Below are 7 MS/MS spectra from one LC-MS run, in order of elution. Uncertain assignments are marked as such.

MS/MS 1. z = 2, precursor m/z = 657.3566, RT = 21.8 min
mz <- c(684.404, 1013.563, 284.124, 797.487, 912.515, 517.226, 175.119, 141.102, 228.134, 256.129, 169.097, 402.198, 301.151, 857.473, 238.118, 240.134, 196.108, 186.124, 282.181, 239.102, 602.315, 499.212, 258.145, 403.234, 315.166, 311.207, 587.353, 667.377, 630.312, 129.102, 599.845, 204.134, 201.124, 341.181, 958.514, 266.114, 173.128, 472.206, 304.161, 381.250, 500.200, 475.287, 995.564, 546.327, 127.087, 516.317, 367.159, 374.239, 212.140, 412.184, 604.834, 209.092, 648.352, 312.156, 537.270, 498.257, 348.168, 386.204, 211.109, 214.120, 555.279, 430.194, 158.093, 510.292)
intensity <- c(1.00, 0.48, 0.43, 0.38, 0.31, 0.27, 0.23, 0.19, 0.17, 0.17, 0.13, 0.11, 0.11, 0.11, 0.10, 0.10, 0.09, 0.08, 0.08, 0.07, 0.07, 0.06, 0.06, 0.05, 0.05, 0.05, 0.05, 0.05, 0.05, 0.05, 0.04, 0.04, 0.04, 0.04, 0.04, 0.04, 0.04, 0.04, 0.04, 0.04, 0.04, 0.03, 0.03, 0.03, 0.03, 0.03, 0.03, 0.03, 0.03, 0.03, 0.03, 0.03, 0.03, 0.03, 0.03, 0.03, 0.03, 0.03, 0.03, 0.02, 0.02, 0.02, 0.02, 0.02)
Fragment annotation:
- y1, 175.119
- y2, 304.161
- y3, 403.234
- y4, 516.317
- y5, 587.353
- y6, 684.404
- y7, 797.487
- y8, 912.515
- y9, 1013.563
- b2, 301.151
- b3, 402.198
- b4, 517.226
- b5, 630.312
- y1-NH3, 158.093
- y3-NH3, 386.204
- y6-NH3, 667.377
- b2-NH3, 284.124
- b4-H2O, 499.212
- b4-NH3, 500.200
- a5, 602.315
- precursor-H2O 2+, 648.352
- internal-PA-CO, 141.102
- internal-PA, 169.097
- internal-IPA, 282.181
- internal-PAIV, 381.250
- internal-PAIVE, 510.292
Top candidate: [Carbamidomethyl]-DKTDIPAIVER
How sure: long shot, 35%
Other possibilities: DK[Carbamidomethyl]TDIPALVER - long shot, 20%; [Carbamidomethyl]-DKTDIPALVER - long shot, 15%
Neutral mass: 1312.699 Da

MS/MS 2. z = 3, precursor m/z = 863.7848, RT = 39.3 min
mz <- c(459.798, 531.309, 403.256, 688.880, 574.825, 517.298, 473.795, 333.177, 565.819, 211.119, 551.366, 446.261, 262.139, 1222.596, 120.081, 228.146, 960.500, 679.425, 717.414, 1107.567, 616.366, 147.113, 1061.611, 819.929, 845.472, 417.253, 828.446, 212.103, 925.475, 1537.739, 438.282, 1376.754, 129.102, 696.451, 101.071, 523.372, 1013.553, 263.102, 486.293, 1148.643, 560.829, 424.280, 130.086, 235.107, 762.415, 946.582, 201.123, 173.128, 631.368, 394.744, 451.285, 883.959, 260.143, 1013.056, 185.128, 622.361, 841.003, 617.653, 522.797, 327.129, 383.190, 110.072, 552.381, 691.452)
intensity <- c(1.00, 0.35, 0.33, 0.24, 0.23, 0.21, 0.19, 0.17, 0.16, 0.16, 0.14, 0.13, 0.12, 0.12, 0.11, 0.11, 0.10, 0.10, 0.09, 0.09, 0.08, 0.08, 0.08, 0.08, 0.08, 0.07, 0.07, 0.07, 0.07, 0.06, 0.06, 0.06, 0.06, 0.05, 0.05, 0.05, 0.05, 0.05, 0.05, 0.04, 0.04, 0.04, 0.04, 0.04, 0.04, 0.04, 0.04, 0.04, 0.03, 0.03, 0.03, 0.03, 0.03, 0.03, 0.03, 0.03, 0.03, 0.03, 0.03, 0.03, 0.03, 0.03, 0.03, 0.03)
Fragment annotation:
- y1, 147.113
- y2, 262.139
- y3, 333.177
- y4, 446.261
- b2, 228.146
- b4, 438.282
- b5, 551.366
- b6, 679.425
- y1-H2O, 129.102
- y1-NH3, 130.086
- b2-NH3, 211.119
- a5, 523.372
- immonium Q, 101.071
- immonium F, 120.081
Top candidate: ARPLIQMALDSLDFNQTVELADK with an M+1 precursor
How sure: very likely, 90%
Other possibilities: none in contention
Explained intensity: 22% | Cleavages seen: 8 of 22 | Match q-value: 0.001 | Source protein: 3-hexulose-6-phosphate synthase (A1353_18835, A0A177M5T5) | Residues: 2-24 | Neutral mass: 2588.333 Da (M+1 peak)

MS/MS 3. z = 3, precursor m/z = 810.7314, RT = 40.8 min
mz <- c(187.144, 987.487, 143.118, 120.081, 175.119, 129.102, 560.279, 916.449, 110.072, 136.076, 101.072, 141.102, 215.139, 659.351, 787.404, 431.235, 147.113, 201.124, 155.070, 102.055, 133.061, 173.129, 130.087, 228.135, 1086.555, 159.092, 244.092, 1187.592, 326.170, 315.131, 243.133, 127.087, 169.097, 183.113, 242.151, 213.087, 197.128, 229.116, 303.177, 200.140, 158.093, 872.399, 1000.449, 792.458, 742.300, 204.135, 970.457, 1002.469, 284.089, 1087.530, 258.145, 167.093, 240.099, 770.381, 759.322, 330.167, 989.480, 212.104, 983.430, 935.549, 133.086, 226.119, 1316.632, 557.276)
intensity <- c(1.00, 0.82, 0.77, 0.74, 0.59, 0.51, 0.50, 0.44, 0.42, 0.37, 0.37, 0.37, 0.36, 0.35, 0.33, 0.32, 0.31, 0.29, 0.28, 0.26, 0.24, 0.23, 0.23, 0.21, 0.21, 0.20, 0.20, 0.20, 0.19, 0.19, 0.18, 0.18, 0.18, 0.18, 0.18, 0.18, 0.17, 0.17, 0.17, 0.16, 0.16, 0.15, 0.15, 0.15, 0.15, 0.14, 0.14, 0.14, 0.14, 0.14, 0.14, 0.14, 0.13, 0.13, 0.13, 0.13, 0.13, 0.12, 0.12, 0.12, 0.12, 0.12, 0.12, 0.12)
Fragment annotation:
- y1, 175.119
- y2, 303.177
- y3, 431.235
- y4, 560.279
- y5, 659.351
- y6, 787.404
- y7, 916.449
- y8, 987.487
- y9, 1086.555
- y10, 1187.592
- y11, 1316.632
- b2, 215.139
- b3, 330.167
- b7, 759.322
- b8, 872.399
- b9, 1000.449
- y1-NH3, 158.093
- y6-NH3, 770.381
- y8-NH3, 970.457
- b2-H2O, 197.128
- b9-NH3, 983.430
- a2, 187.144
- internal-TV-CO, 173.129
- internal-TV-H2O, 183.113
- internal-NL-CO, 200.140
- internal-TV, 201.124
- internal-NL, 228.135
- internal-LD, 229.116
- internal-LQ, 242.151
- internal-LE, 243.133
- immonium Q, 101.072
- immonium E, 102.055
Top candidate: TLDEDANLQLETVAEQVEQQR with an M+1 precursor
How sure: near certain, 99%
Other possibilities: none in contention
Explained intensity: 54% | Cleavages seen: 16 of 20 | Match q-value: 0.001 | Source protein: DNA-directed RNA polymerase subunit beta (rpoB, A0A291INM5) | Residues: 1021-1041 | Neutral mass: 2429.172 Da (M+1 peak)

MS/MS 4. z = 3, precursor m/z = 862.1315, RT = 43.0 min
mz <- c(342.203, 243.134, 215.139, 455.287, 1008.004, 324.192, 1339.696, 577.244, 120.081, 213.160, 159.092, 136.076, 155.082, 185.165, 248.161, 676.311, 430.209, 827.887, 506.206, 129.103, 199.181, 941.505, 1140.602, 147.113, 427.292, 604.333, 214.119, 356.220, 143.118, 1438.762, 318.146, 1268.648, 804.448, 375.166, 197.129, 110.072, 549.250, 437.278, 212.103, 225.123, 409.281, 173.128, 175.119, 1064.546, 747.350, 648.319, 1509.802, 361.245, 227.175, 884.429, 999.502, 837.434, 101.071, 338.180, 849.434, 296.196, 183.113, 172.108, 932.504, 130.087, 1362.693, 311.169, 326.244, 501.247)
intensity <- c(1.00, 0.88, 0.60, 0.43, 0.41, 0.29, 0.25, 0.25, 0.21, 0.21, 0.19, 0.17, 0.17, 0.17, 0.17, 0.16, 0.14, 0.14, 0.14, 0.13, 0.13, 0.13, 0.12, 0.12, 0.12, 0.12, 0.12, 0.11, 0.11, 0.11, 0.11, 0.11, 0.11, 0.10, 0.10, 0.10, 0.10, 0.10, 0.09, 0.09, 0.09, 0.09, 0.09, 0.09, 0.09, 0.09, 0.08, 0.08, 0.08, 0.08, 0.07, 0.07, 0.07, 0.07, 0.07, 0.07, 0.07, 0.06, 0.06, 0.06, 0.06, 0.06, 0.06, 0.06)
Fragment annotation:
- y1, 147.113
- y2, 248.161
- y3, 361.245
- y5, 604.333
- y7, 804.448
- y8, 941.505
- y10, 1140.602
- y12, 1339.696
- y13, 1438.762
- y14, 1509.802
- y16 2+, 849.434
- y19 2+, 1008.004
- y20 2+, 1064.546
- b2, 243.134
- b3, 342.203
- b4, 455.287
- y1-H2O, 129.103
- y1-NH3, 130.087
- b2-H2O, 225.123
- b3-H2O, 324.192
- b4-H2O, 437.278
- a2, 215.139
- a4, 427.292
- internal-PG, 155.082
- internal-IV-CO, 185.165
- internal-II-CO, 199.181
- internal-IV, 213.160
- internal-VN, 214.119
- internal-II, 227.175
- internal-PGY, 318.146
- internal-IVI, 326.244
- internal-HTV, 338.180
- internal-PGYG, 375.166
- internal-PGYGM, 506.206
- internal-PGYGMA, 577.244
- immonium Q, 101.071
- immonium H, 110.072
- immonium Y, 136.076
Top candidate: EIVIIPGYGMAVAQAQHTVNEITK with an M+2 precursor
How sure: near certain, 99%
Other possibilities: none in contention
Explained intensity: 75% | Cleavages seen: 15 of 23 | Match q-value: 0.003 | Neutral mass: 2583.373 Da (M+2 peak)

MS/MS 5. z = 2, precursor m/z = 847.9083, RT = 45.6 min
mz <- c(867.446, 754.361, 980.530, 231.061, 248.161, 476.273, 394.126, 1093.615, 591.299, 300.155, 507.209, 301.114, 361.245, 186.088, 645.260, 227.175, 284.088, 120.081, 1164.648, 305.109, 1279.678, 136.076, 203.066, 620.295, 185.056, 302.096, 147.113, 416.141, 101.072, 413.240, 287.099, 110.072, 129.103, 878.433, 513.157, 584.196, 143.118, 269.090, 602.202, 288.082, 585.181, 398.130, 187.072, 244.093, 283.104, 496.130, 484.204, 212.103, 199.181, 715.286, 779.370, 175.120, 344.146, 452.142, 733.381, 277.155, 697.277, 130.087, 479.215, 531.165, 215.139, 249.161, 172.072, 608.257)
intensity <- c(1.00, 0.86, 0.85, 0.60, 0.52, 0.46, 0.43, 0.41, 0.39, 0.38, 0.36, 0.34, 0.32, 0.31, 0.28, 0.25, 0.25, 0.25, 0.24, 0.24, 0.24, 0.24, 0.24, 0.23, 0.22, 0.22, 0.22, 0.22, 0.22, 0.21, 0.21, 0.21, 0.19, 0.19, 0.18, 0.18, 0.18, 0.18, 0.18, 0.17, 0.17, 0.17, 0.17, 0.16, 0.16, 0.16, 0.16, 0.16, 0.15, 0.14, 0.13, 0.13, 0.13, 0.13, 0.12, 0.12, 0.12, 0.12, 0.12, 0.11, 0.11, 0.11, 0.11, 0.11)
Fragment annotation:
- y1, 147.113
- y2, 248.161
- y3, 361.245
- y4, 476.273
- y5, 591.299
- y6, 754.361
- y7, 867.446
- y8, 980.530
- y9, 1093.615
- y10, 1164.648
- y11, 1279.678
- b2, 231.061
- b3, 288.082
- b4, 416.141
- b5, 531.165
- b6, 602.202
- b7, 715.286
- y1-H2O, 129.103
- y1-NH3, 130.087
- b4-H2O, 398.130
- b5-H2O, 513.157
- b6-H2O, 584.196
- b6-NH3, 585.181
- b7-H2O, 697.277
- a2, 203.066
- internal-GQ, 186.088
- internal-DA, 187.072
- internal-LI-CO, 199.181
- internal-LT, 215.139
- internal-LI, 227.175
- internal-QD, 244.093
- internal-IY-CO, 249.161
- internal-IY, 277.155
- internal-DAL, 300.155
- internal-N[Deamidated]GQ, 301.114
- internal-DDL, 344.146
- internal-YDD, 394.126
- internal-DALI, 413.240
- internal-IYDD, 507.209
- immonium Q, 101.072
- immonium Y, 136.076
Top candidate: DN[Deamidated]GQDALIIYDDLTK
How sure: near certain, 98%
Other possibilities: none in contention
Explained intensity: 74% | Cleavages seen: 13 of 14 | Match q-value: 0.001 | Source protein: ATP synthase subunit alpha (atpA, A0A291IDL5) | Residues: 251-265 | Neutral mass: 1693.802 Da

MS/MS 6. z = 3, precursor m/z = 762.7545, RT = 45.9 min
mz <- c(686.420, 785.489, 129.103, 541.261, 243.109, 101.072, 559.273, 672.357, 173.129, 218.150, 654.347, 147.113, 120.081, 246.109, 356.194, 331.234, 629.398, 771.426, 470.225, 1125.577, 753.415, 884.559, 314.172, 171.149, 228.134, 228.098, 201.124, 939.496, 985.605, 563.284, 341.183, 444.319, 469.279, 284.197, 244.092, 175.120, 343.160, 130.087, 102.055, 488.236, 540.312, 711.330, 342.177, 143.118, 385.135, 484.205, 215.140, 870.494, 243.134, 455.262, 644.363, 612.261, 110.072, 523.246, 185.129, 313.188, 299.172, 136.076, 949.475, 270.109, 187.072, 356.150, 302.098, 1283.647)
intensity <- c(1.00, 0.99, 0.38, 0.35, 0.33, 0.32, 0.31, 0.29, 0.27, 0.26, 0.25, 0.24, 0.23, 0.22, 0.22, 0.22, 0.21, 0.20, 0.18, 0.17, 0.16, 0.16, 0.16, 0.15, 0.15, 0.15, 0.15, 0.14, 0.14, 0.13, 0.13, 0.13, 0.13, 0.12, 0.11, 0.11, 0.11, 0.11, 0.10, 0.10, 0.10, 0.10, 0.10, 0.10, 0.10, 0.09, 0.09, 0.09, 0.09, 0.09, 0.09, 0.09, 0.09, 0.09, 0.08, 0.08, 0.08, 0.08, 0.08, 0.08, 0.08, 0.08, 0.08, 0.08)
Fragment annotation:
- y1, 147.113
- y2, 218.150
- y3, 331.234
- y4, 444.319
- y6, 629.398
- y7, 686.420
- y8, 785.489
- y9, 884.559
- y10, 985.605
- b3, 246.109
- b5, 488.236
- b6, 559.273
- b7, 672.357
- b8, 771.426
- b9, 870.494
- y1-H2O, 129.103
- y1-NH3, 130.087
- y2-NH3, 201.124
- b3-H2O, 228.098
- b4-H2O, 341.183
- b5-H2O, 470.225
- b6-H2O, 541.261
- b7-H2O, 654.347
- b8-H2O, 753.415
- a7, 644.363
- internal-AI, 185.129
- internal-GE, 187.072
- internal-TL, 215.140
- internal-VQ, 228.134
- internal-GGQ, 243.109
- internal-LE, 243.134
- internal-QD, 244.092
- internal-AIV, 284.197
- internal-GQL, 299.172
- internal-DGE, 302.098
- internal-VVGG, 313.188
- internal-LEA, 314.172
- internal-VGGQ, 342.177
- internal-VQD, 343.160
- internal-GGQL, 356.194
- immonium Q, 101.072
- immonium E, 102.055
Top candidate: SGTLEAIVVQDGETVVGGQLLAK with an M+2 precursor
How sure: near certain, 99%
Other possibilities: none in contention
Explained intensity: 77% | Cleavages seen: 15 of 22 | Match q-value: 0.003 | Neutral mass: 2285.242 Da (M+2 peak)

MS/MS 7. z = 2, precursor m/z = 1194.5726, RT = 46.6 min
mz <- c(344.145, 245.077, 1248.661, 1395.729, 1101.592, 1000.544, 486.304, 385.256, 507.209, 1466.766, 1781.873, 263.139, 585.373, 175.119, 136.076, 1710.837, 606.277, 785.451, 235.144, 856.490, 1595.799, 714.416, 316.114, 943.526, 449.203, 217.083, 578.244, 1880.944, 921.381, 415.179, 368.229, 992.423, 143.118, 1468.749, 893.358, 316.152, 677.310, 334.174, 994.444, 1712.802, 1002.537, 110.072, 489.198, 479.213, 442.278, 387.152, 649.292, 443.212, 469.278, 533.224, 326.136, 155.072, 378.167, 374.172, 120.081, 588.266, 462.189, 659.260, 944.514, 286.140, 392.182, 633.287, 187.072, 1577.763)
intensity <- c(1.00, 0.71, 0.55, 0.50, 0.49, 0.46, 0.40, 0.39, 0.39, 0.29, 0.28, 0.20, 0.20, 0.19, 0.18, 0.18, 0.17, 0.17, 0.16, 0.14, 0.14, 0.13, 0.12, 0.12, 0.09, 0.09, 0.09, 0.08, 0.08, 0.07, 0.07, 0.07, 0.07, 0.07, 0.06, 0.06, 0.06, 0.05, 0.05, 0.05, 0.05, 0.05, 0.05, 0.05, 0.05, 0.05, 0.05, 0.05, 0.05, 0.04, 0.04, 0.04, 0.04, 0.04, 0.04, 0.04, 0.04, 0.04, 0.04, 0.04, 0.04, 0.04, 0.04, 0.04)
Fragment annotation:
- y1, 175.119
- y3, 385.256
- y4, 486.304
- y5, 585.373
- y6, 714.416
- y7, 785.451
- y8, 856.490
- y9, 943.526
- y10, 1000.544
- y11, 1101.592
- y12, 1248.661
- y13, 1395.729
- y14, 1466.766
- y15, 1595.799
- y16, 1710.837
- y17, 1781.873
- y18, 1880.944
- b2, 245.077
- b3, 344.145
- b4, 507.209
- b5, 606.277
- b6, 677.310
- b8, 921.381
- b9, 992.423
- y3-NH3, 368.229
- y4-NH3, 469.278
- b3-H2O, 326.136
- b4-H2O, 489.198
- b5-H2O, 588.266
- a2, 217.083
- a3, 316.152
- a4, 479.213
- internal-AD, 187.072
- internal-VY-CO, 235.144
- internal-VY, 263.139
- internal-VAD, 286.140
- internal-ADE, 316.114
- internal-YVA, 334.174
- internal-EVY-H2O, 374.172
- internal-ADEA, 387.152
- internal-EVY, 392.182
- internal-YVAD, 449.203
- immonium F, 120.081
- immonium Y, 136.076
Top candidate: DEVYVADEAFFTGSAAEVTPIR with an M+1 precursor
How sure: near certain, 99%
Other possibilities: none in contention
Explained intensity: 89% | Cleavages seen: 19 of 21 | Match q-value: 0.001 | Neutral mass: 2387.131 Da (M+1 peak)

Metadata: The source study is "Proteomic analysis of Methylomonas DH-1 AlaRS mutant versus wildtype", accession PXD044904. The analysed material came from Methylomonas sp. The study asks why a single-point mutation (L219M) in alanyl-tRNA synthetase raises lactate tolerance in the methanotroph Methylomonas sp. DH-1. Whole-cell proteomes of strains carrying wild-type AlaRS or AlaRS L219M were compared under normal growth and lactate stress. The sample: strain: DH-1; material: cells; medium: nitrate mineral salts medium with 20% methane. The protease here was trypsin. The mass spectrometer used was Q Exactive Plus, with HCD as the fragmentation method.